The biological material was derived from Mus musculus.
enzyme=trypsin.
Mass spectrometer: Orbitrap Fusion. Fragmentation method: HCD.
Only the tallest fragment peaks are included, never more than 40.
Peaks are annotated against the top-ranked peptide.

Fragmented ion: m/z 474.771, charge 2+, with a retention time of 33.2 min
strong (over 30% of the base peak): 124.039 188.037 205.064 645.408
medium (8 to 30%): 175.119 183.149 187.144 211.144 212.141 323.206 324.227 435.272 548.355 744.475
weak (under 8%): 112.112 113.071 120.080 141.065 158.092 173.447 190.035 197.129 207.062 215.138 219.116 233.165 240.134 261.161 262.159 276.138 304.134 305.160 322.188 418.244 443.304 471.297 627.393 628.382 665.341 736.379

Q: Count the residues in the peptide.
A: It contains 8 residues.

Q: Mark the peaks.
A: {"imm F": 120.080, "b2-CH4SO": 141.065, "y1-NH3": 158.092, "y1": 175.119, "int. PI-CO": 183.149, "int. VP": 197.129, "b2": 205.064, "int. PI": 211.144, "int. LF-CO": 233.165, "b3-CH4SO": 240.134, "int. LF": 261.161, "a3": 276.138, "b3": 304.134, "y2-NH3": 305.160, "y2": 322.188, "y5++": 323.206, "int. PIL": 324.227, "y3-NH3": 418.244, "y3": 435.272, "int. PILF": 471.297, "y4": 548.355, "y5-NH3": 628.382, "y5": 645.408, "y6": 744.475}

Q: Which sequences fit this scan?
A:
1. GM[+15.9949]VPILFR (99%)

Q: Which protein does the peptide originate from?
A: Mitochondrial nicotinamide adenine dinucleotide transporter SLC25A51 (Slc25a51, Q5HZI9), residues 176 to 183.

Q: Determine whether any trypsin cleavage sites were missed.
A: Missed cleavages: none.

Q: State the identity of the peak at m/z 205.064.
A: m/z 205.064 corresponds to b2, i.e. the first 2 residues (GM), charge 1+.